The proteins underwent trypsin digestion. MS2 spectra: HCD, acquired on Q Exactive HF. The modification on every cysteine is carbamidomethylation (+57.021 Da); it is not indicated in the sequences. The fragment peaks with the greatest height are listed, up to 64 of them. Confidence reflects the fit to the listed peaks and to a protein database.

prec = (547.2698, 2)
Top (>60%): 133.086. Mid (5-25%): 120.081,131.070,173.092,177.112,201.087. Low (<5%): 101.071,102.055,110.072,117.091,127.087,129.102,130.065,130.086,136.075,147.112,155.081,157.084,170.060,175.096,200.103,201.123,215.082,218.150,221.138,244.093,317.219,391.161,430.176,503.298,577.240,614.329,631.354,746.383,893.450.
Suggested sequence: AEFDQWVAK
Match probability: 0.99
Precursor error: +0.9 ppm | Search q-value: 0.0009
Peak identities: 101.071 imm. Q, 102.055 imm. E, 120.081 imm. F, 129.102 y1-H2O, 130.086 y1-NH3, 147.112 y1, 173.092 a2, 201.087 b2, 201.123 y2-NH3, 218.150 y2, 317.219 y3, 391.161 internal-FDQ, 503.298 y4, 577.240 internal-FDQW, 614.329 y5-NH3, 631.354 y5, 746.383 y6, 893.450 y7